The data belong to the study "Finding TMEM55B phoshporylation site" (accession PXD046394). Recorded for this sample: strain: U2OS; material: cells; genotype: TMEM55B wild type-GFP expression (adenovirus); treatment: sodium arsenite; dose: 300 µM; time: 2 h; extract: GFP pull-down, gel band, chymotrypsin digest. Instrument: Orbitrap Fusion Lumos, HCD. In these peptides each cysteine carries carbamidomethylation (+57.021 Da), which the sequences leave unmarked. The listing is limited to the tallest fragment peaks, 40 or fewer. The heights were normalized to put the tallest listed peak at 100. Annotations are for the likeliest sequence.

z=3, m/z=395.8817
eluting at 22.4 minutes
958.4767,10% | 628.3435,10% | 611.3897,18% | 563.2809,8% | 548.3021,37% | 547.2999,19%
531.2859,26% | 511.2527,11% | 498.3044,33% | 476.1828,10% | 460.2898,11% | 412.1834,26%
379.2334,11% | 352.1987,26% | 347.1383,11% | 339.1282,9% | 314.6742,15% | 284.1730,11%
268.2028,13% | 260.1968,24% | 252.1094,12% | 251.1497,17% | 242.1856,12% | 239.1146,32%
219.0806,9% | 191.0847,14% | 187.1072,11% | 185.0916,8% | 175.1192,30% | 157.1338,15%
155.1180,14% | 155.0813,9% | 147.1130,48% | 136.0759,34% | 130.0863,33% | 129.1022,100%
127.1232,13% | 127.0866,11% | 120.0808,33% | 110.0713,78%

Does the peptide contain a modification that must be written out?
Yes, modified as follows: oxidation on M1.

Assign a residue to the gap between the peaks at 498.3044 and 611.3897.
They sit 113.0853 apart, and that matches leucine or isoleucine (L/I) (residue mass 113.0841).

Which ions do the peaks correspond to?
- 129.1022: y1-H2O
- 110.0713: imm H
- 147.1130: y1
- 498.3044: y4
- 130.0863: y1-NH3
- 352.1987: int(LTH)
- 412.1834: b4-CH4SO
- 260.1968: y2
- 611.3897: y5
- 191.0847: a2
- 242.1856: y2-H2O
- 511.2527: b5-CH4SO
- 347.1383: b3
- 476.1828: b4
- 155.0813: b2-CH4SO
- 219.0806: b2

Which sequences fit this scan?
M(ox)AQEVLTHLK (prob. 99%)

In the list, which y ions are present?
y1, y2, y4 and y5.